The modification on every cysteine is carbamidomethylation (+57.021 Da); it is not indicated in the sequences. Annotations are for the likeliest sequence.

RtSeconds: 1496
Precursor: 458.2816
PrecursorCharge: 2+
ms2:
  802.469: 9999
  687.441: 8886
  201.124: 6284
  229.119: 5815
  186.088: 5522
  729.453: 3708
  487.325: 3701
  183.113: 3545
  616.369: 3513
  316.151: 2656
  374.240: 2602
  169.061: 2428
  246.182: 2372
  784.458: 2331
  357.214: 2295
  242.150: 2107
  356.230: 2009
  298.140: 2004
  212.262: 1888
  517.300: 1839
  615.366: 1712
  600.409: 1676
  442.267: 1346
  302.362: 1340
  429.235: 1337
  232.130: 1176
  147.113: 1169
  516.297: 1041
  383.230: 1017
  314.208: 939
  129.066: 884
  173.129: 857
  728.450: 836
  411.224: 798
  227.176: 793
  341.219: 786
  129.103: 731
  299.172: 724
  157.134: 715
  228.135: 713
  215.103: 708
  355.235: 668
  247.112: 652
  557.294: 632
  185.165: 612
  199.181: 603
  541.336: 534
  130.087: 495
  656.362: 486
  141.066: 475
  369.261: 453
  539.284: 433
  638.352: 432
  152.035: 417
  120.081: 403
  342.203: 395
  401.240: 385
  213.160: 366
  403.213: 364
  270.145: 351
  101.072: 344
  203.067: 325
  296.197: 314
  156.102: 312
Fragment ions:
y1 +K 147.11
y2 +V 246.18
y3 +Q 374.24
y4 +I 487.33
y5 +L 600.41
y6 +S 687.44
y7 +D 802.47
b2 +ID 229.12
b3 +S 316.15
b4 +L 429.24
y1-18 129.10
y1-17 130.09
y3-18 356.23
y3-17 357.21
y7-18 784.46
b3-18 298.14
b4-18 411.22
a2 201.12
a4 401.24
internal LI-28 199.18
internal DS 203.07
internal LI 227.18
internal QV 228.14
internal IQ 242.15
internal SLI-18 296.20
internal SLI 314.21
internal IQV 341.22
internal LIQ 355.24
internal SLIQ 442.27
Imm-Q 101.07
Hits:
#1 IDSLIQVK: secure
Explained intensity: 62% | Residues whose order the peaks leave open: none

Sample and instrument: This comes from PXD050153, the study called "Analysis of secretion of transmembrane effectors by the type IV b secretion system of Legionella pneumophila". Sample origin: Legionella pneumophila. The peptides result from digestion with trypsin. The fragmentation method was HCD, and the measurements were made on Q Exactive.